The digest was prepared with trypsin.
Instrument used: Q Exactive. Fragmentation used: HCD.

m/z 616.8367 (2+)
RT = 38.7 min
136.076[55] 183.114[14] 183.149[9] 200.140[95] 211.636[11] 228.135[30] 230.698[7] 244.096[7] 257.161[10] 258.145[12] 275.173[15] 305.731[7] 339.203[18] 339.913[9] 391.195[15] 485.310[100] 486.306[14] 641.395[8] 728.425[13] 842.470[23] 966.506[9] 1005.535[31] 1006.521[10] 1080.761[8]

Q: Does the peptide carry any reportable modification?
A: No, nothing to report.

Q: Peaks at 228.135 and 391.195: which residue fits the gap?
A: That is a gap of 163.060, so it matches tyrosine (Y) (residue mass 163.063).

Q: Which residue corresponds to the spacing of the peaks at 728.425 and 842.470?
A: Gap 114.045: asparagine (N), residue mass 114.043.

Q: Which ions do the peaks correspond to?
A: 275.173 (y2); 485.310 (y4); 641.395 (y6); 728.425 (y7); 842.470 (y8); 1005.535 (y9); 228.135 (b2); 391.195 (b3); 257.161 (y2-H2O); 258.145 (y2-NH3); 200.140 (a2); 339.203 (internal PLQ); 136.076 (immonium Y)

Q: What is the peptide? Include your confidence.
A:
  NLYNSGVPLQK | 99%

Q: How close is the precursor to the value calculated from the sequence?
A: The m/z calculates to 616.8353, so the error is +2.2 ppm.

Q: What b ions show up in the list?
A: b2 and b3.